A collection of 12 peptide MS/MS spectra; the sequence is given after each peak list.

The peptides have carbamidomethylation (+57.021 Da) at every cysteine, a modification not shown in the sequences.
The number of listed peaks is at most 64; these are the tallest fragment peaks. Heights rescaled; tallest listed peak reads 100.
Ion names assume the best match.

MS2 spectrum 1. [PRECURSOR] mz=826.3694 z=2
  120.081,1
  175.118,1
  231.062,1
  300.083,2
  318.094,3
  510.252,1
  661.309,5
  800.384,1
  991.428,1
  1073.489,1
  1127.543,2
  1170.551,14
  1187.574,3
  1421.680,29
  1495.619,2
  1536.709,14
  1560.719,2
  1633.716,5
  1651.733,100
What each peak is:
* 175.118 = y(1)
* 661.309 = y(6)
* 1187.574 = y(10)
* 1421.680 = y(12)
* 1536.709 = y(13)
* 231.062 = b(2)
* 318.094 = b(3)
* 991.428 = b(8)
* 800.384 = y(7)-NH3
* 1073.489 = y(9)-NH3
* 1170.551 = y(10)-NH3
* 300.083 = b(3)-H2O
* 1651.733 = parent
* 120.081 = Imm-F
Proposed sequence: DDSFPCLRPACTGR 0.90
Elemental formula: C67H106N22O23S2
Theoretical neutral mass: 1650.7243 Da

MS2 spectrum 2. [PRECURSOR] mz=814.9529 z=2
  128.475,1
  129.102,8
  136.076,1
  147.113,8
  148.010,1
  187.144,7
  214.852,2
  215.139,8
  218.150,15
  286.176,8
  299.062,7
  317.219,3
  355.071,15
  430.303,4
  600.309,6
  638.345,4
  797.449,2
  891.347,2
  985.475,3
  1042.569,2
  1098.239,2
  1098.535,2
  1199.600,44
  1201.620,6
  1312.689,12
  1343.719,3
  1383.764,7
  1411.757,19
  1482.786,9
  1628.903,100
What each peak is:
* 147.113 = y(1)
* 218.150 = y(2)
* 317.219 = y(3)
* 430.303 = y(4)
* 1343.719 = y(13)
* 215.139 = b(2)
* 286.176 = b(3)
* 1199.600 = b(12)
* 600.309 = b(12)^2
* 1312.689 = b(13)
* 1411.757 = b(14)
* 1482.786 = b(15)
* 129.102 = y(1)-H2O
* 187.144 = a(2)
* 1383.764 = a(14)
* 1628.903 = parent
Proposed sequence: TLAVNAARDATDLVAK 0.90
Elemental formula: C69H121N21O24
Theoretical neutral mass: 1627.8893 Da

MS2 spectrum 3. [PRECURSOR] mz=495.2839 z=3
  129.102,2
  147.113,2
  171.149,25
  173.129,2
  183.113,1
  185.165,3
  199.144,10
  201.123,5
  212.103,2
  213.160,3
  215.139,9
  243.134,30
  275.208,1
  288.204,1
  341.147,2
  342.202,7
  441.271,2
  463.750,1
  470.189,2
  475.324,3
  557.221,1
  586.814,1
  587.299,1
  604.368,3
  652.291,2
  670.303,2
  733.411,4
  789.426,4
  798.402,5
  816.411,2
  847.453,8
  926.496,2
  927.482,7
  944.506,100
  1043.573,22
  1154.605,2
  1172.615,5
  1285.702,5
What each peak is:
* 147.113 = y(1)
* 275.208 = y(2)
* 475.324 = y(4)
* 604.368 = y(5)
* 733.411 = y(6)
* 847.453 = y(7)
* 944.506 = y(8)
* 1043.573 = y(9)
* 1172.615 = y(10)
* 586.814 = y(10)^2
* 1285.702 = y(11)
* 199.144 = b(2)
* 441.271 = b(4)
* 129.102 = y(1)-H2O
* 926.496 = y(8)-H2O
* 927.482 = y(8)-NH3
* 463.750 = y(8)-H2O^2
* 1154.605 = y(10)-H2O
* 171.149 = a(2)
* 173.129 = int(SL-CO)
* 183.113 = int(SL-H2O)
* 185.165 = int(VL-CO)
* 201.123 = int(SL)
* 212.103 = int(PN)
* 213.160 = int(VL)
* 215.139 = int(LE-CO)
* 243.134 = int(LE)
* 341.147 = int(PNE)
* 342.202 = int(VLE)
* 470.189 = int(PNEE)
* 557.221 = int(PNEES)
* 670.303 = int(PNEESL)
Proposed sequence: VVLEVPNEESLKK 0.99
Elemental formula: C66H114N16O22
Theoretical neutral mass: 1482.8294 Da

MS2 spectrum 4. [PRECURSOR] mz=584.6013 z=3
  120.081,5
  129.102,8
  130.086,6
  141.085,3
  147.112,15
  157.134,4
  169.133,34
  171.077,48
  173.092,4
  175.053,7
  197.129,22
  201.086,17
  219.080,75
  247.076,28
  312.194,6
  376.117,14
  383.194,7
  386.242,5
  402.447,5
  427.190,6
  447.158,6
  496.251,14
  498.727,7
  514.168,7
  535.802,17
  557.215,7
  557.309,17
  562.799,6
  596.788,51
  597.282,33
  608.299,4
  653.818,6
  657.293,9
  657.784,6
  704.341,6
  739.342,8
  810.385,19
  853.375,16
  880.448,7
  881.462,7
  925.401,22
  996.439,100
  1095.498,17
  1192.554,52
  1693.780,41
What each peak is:
* 147.112 = y(1)
* 496.251 = y(4)
* 739.342 = y(6)
* 810.385 = y(7)
* 925.401 = y(8)
* 996.439 = y(9)
* 498.727 = y(9)^2
* 1095.498 = y(10)
* 1192.554 = y(11)
* 596.788 = y(11)^2
* 247.076 = b(2)
* 376.117 = b(3)
* 447.158 = b(4)
* 657.293 = b(6)
* 129.102 = y(1)-H2O
* 130.086 = y(1)-NH3
* 219.080 = a(2)
* 169.133 = int(PV-CO)
* 173.092 = int(EA-CO)
* 197.129 = int(PV)
* 201.086 = int(EA)
* 383.194 = int(PVAD)
Proposed sequence: DMEALPVADAENPHDK 0.99
Elemental formula: C73H114N20O28S
Theoretical neutral mass: 1750.7832 Da
From protein: Gem-associated protein 8-like (LOC113497572, A0A7E5VXF8)

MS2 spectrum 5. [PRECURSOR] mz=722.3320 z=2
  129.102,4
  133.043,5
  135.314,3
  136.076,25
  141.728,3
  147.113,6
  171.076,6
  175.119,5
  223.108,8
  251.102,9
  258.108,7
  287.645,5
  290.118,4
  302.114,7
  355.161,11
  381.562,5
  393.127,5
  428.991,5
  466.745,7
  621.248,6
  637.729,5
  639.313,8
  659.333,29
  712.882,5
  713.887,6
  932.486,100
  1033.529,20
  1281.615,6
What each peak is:
* 147.113 = y(1)
* 932.486 = y(8)
* 466.745 = y(8)^2
* 1033.529 = y(9)
* 251.102 = b(2)
* 129.102 = y(1)-H2O
* 223.108 = a(2)
* 258.108 = int(EQ)
* 355.161 = int(PEQ)
* 639.313 = int(PEQVNA)
* 133.043 = Imm-C(cam)
* 136.076 = Imm-Y
Proposed sequence: YSCTPEQVNAFK 0.90
Elemental formula: C63H94N16O21S
Theoretical neutral mass: 1442.6500 Da

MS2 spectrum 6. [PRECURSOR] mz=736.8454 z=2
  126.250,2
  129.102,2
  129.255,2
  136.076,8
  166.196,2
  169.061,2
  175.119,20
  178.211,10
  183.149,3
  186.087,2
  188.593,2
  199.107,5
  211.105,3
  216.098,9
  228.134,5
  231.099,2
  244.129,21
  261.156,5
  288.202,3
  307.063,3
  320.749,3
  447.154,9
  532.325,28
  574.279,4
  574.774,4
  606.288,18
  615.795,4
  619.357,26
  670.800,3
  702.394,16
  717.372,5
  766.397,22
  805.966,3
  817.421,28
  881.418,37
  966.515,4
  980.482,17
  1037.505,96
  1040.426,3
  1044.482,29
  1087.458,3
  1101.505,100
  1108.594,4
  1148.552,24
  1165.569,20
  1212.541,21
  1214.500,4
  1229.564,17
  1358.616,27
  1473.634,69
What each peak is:
* 175.119 = y(1)
* 288.202 = y(2)
* 532.325 = y(4)
* 619.357 = y(5)
* 766.397 = y(6)
* 881.418 = y(7)
* 1044.482 = y(8)
* 1101.505 = y(9)
* 1229.564 = y(10)
* 244.129 = b(3)
* 702.394 = y(6)-CH4SO
* 817.421 = y(7)-CH4SO
* 980.482 = y(8)-CH4SO
* 1037.505 = y(9)-CH4SO
* 1165.569 = y(10)-CH4SO
* 1212.541 = y(10)-NH3
* 186.087 = int(QG)
* 228.134 = int(VQ)
* 447.154 = int(DM(+15.99)SP)
* 136.076 = Imm-Y
Proposed sequence: SGVQGYDM(+15.99)SPFIR 0.99
Elemental formula: C64H97N17O21S
Theoretical neutral mass: 1471.6766 Da

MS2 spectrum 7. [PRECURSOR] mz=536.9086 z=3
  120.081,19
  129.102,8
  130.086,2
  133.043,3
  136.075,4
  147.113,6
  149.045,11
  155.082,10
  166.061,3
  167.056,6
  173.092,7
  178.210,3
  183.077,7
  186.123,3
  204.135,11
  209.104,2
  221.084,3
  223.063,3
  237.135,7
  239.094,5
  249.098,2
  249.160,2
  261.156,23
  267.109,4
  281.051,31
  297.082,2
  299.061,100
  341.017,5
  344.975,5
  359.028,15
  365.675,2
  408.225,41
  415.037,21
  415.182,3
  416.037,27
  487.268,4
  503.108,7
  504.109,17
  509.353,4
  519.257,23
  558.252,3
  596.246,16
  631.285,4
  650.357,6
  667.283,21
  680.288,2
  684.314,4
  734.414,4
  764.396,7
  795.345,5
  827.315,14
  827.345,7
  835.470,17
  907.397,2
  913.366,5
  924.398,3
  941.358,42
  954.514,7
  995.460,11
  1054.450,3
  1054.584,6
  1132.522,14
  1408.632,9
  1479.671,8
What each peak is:
* 147.113 = y(1)
* 204.135 = y(2)
* 261.156 = y(3)
* 408.225 = y(4)
* 650.357 = y(6)
* 764.396 = y(7)
* 995.460 = y(9)
* 1132.522 = y(10)
* 631.285 = y(11)^2
* 1408.632 = y(12)
* 1479.671 = y(13)
* 129.102 = y(1)-H2O
* 130.086 = y(1)-NH3
* 186.123 = y(2)-H2O
* 519.257 = y(5)-H2O
* 907.397 = y(8)-NH3
* 558.252 = y(10)-NH3^2
* 183.077 = b(2)-H2O
* 596.246 = b(5)-H2O
* 667.283 = b(6)-H2O
* 827.315 = b(7)-H2O
* 941.358 = b(8)-H2O
* 1054.450 = b(9)-H2O
* 173.092 = a(2)
* 209.104 = int(HA)
* 249.098 = int(EH-H2O)
* 267.109 = int(EH)
* 120.081 = Imm-F
* 133.043 = Imm-C(cam)
Proposed sequence: EAFEHACNIEFGGK 0.99
Elemental formula: C70H101N19O23S
Theoretical neutral mass: 1607.7038 Da
From protein: E3 SUMO-protein ligase RanBP2-like (LOC113492734, A0A7E5VD10)

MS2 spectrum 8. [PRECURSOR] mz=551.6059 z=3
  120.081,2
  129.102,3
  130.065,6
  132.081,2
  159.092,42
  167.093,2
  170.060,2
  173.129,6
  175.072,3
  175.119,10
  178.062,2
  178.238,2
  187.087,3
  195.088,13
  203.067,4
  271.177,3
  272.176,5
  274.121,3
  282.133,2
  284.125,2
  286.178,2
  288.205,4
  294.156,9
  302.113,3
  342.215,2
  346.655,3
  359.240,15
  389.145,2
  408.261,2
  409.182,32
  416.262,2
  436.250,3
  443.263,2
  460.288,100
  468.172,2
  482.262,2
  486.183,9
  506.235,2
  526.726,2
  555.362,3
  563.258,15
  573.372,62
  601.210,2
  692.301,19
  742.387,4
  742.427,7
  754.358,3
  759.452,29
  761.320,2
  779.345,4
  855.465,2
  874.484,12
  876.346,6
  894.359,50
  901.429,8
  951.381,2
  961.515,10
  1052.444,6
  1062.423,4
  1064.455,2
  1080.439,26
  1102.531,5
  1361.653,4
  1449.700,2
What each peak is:
* 175.119 = y(1)
* 288.205 = y(2)
* 359.240 = y(3)
* 460.288 = y(4)
* 573.372 = y(5)
* 759.452 = y(6)
* 874.484 = y(7)
* 961.515 = y(8)
* 195.088 = b(2)
* 294.156 = b(3)
* 409.182 = b(4)
* 506.235 = b(5)
* 563.258 = b(6)
* 282.133 = b(6)^2
* 692.301 = b(7)
* 346.655 = b(7)^2
* 894.359 = b(9)
* 1080.439 = b(10)
* 271.177 = y(2)-NH3
* 342.215 = y(3)-NH3
* 443.263 = y(4)-NH3
* 555.362 = y(5)-H2O
* 742.427 = y(6)-NH3
* 761.320 = b(8)-H2O
* 876.346 = b(9)-H2O
* 1062.423 = b(10)-H2O
* 167.093 = a(2)
* 1052.444 = a(10)
* 175.072 = int(SD-CO)
* 203.067 = int(SD)
* 274.121 = int(DW-CO)
* 284.125 = int(PGE)
* 286.178 = int(ITA)
* 302.113 = int(DW)
* 389.145 = int(SDW)
* 486.183 = int(PGESD)
* 159.092 = Imm-W
Proposed sequence: GHVDPGESDWITALR 0.99
Elemental formula: C72H109N21O24
Theoretical neutral mass: 1651.7954 Da
From protein: Bis(5'-nucleosyl)-tetraphosphatase [asymmetrical] (LOC113505248, A0A7E5WSA8)

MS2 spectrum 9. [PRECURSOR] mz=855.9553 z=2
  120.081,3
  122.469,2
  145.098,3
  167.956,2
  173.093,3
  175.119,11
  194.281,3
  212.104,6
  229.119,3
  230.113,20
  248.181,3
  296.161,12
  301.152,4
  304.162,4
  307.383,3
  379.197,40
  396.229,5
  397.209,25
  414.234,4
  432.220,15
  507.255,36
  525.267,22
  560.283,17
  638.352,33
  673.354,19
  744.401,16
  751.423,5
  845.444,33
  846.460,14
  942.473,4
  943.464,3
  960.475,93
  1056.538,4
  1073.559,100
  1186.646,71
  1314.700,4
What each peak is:
* 175.119 = y(1)
* 304.162 = y(2)
* 432.220 = y(3)
* 560.283 = y(4)
* 744.401 = y(6)
* 845.444 = y(7)
* 960.475 = y(8)
* 1073.559 = y(9)
* 1186.646 = y(10)
* 1314.700 = y(11)
* 296.161 = b(3)
* 397.209 = b(4)
* 525.267 = b(5)
* 638.352 = b(6)
* 942.473 = y(8)-H2O
* 1056.538 = y(9)-NH3
* 379.197 = b(4)-H2O
* 507.255 = b(5)-H2O
* 145.098 = int(AT-CO)
* 173.093 = int(AT)
* 212.104 = int(TQ-H2O)
* 229.119 = int(LD)
* 230.113 = int(TQ)
* 301.152 = int(ATQ)
* 414.234 = int(LATQ)
Proposed sequence: (-17.03)-QLATQLLDTALQQER 0.99
Elemental formula: C73H123N21O26
Theoretical neutral mass: 1709.8948 Da

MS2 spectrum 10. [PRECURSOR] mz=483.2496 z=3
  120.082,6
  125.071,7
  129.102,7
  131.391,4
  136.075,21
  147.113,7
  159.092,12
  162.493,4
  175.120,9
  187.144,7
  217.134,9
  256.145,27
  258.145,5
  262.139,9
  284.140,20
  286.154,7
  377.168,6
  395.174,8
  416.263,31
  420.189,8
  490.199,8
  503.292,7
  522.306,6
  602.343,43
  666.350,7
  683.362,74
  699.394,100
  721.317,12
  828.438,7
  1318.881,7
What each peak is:
* 175.120 = y(1)
* 416.263 = y(3)
* 602.343 = y(4)
* 699.394 = y(5)
* 828.438 = y(6)
* 420.189 = b(3)
* 286.154 = y(2)-NH3
* 490.199 = b(4)-NH3
* 256.145 = int(PW-CO)
* 284.140 = int(PW)
* 136.075 = Imm-Y
* 159.092 = Imm-W
Proposed sequence: QYQSIEPWLQR 0.99
Elemental formula: C66H98N18O19
Theoretical neutral mass: 1446.7256 Da

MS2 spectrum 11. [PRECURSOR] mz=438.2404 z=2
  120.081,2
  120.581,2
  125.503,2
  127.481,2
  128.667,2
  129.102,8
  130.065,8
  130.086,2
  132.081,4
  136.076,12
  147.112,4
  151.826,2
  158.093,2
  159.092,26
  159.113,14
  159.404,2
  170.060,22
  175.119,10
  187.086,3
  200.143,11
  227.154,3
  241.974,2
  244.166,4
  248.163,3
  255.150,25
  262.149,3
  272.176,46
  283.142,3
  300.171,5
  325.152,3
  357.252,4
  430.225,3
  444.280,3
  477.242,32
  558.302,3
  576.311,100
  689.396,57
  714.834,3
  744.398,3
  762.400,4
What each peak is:
* 175.119 = y(1)
* 262.149 = y(2)
* 477.242 = y(4)
* 576.311 = y(5)
* 689.396 = y(6)
* 300.171 = b(2)
* 158.093 = y(1)-NH3
* 558.302 = y(5)-H2O
* 272.176 = a(2)
* 159.092 = Imm-W
Proposed sequence: WLVSQSR 0.98
Elemental formula: C39H62N12O11
Theoretical neutral mass: 874.4661 Da

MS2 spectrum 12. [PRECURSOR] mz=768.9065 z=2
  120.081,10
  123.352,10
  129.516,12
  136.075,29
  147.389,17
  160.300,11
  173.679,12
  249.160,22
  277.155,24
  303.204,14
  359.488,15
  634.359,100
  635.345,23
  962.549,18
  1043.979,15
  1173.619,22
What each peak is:
* 303.204 = y(3)
* 634.359 = y(6)
* 962.549 = y(9)
* 1173.619 = y(11)
* 277.155 = b(2)
* 249.160 = a(2)
* 136.075 = Imm-Y
Proposed sequence: YLSPNTNIPYAGVK 0.90
Elemental formula: C71H109N17O21
Theoretical neutral mass: 1535.7984 Da
From protein: protein-tyrosine-phosphatase (LOC113500185, A0A7E5W867)

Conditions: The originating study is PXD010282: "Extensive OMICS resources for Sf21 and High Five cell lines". Species in the dataset: Spodoptera frugiperda and Trichoplusia ni. Enzyme: trypsin. These are deconvoluted peaks, so an ion of higher charge, the precursor included, can appear at its 1+ m/z.